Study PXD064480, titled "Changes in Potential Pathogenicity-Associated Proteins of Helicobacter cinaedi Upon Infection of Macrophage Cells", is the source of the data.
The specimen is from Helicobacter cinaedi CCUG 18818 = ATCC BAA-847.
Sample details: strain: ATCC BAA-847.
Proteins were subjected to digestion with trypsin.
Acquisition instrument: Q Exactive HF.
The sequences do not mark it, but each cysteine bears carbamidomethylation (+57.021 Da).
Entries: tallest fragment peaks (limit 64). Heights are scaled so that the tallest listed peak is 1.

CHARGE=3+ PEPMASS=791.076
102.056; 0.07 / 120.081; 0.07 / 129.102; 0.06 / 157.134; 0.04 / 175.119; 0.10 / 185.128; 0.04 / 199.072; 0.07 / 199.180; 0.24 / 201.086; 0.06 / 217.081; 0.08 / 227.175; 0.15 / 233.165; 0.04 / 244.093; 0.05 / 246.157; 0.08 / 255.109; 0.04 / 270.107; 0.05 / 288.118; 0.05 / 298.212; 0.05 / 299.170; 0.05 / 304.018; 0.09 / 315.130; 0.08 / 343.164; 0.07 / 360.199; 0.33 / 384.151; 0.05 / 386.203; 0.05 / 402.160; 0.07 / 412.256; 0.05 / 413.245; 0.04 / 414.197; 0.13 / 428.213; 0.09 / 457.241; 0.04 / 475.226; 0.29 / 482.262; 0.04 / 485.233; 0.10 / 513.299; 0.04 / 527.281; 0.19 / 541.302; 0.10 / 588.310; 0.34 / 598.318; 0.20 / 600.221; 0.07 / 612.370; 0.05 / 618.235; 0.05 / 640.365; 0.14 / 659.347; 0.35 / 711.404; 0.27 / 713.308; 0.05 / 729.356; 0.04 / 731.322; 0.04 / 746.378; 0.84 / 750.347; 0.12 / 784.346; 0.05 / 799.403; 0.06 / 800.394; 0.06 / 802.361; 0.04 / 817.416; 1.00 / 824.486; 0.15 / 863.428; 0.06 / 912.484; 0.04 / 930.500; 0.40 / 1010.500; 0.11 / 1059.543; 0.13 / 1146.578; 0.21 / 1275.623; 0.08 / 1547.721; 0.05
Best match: IIADGAVAIGGSAESEIASALDNAR (confident, 99%)
Monoisotopic mass: 2370.2027 Da | Share of listed intensity explained: 79% | Cleavages seen: 18 of 24 | Protein: ATP synthase epsilon chain (atpC, A0AAI8QHB2) | Neutral mass: 2370.206 Da | Residues whose order the peaks leave open: D4-A6, G10-A13
Assigned peaks:
- 175.119: y1+ +R
- 246.157: y2+ +A
- 360.199: y3+ +N
- 475.226: y4+ +D
- 588.310: y5+ +L
- 659.347: y6+ +A
- 746.378: y7+ +S
- 817.416: y8+ +A
- 930.500: y9+ +I
- 1059.543: y10+ +E
- 1146.578: y11+ +S
- 1275.623: y12+ +E
- 1547.721: y16+
- 227.175: b2+ +II
- 298.212: b3+ +A
- 541.302: b6+ +DGA
- 640.365: b7+ +V
- 711.404: b8+ +A
- 824.486: b9+ +I
- 729.356: y7-NH3+
- 799.403: y8-H2O+
- 800.394: y8-NH3+
- 912.484: y9-H2O+
- 457.241: y9-NH3++
- 199.180: a2+
- 513.299: a6+
- 612.370: a7+
- 157.134: internal IA-CO
- 185.128: internal IA
- 199.072: internal ES-H2O
- 201.086: internal AE
- 217.081: internal ES
- 244.093: internal ADG
- 270.107: internal SAE-H2O
- 288.118: internal SAE
- 299.170: internal GAVA
- 315.130: internal ADGA
- 343.164: internal LDN
- 414.197: internal ALDN
- 102.056: immonium E